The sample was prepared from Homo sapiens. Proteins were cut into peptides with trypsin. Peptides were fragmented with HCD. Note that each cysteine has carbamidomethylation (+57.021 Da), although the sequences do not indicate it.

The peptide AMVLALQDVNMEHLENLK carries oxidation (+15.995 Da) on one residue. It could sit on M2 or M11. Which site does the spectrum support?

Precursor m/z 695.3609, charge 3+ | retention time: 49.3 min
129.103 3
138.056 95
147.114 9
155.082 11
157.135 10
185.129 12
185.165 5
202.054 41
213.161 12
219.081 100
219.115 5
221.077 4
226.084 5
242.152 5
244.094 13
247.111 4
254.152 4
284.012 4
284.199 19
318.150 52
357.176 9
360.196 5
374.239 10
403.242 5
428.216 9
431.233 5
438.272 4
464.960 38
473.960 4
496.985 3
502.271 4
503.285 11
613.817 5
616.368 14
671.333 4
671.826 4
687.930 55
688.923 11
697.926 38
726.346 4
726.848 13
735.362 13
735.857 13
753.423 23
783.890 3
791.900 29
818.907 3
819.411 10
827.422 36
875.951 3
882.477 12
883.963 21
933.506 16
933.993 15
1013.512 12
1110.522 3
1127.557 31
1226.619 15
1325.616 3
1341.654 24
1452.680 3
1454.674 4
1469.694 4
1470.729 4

Site = M2; peptide = AM[Oxidation]VLALQDVNMEHLENLK. Evidence: b2 at 219.081, b3 at 318.150 and y14^2 at 827.422. Fits M2. Does not fit M11.

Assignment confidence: 99%
Annotated peaks:
y1-18: 129.103
y1: 147.114
b2-64: 155.082
internal LA-28: 157.135
internal LA: 185.129
internal VL-28: 185.165
internal VL: 213.161
b2: 219.081
internal M[Oxidation]V-28: 219.115
internal LQ: 242.152
internal QD: 244.094
internal M[Oxidation]V: 247.111
b3-64: 254.152
internal VLA: 284.199
b3: 318.150
internal LQD: 357.176
internal M[Oxidation]VL: 360.196
y3: 374.239
a4: 403.242
internal ALQD: 428.216
b4: 431.233
b5-64: 438.272
b5: 502.271
y4: 503.285
y10^2: 613.817
y5: 616.368
y11^2: 671.333
b13-17^2: 726.346
y12-17^2: 726.848
y12^2: 735.362
y12^2+i: 735.857
y6: 753.423
y13^2: 791.900
y14-17^2: 818.907
y14^2: 827.422
y7: 882.477
y15^2: 883.963
y16^2: 933.506
y8: 1013.512
y9-17: 1110.522
y9: 1127.557
y10: 1226.619
y11: 1341.654
y12-17: 1452.680
y12: 1469.694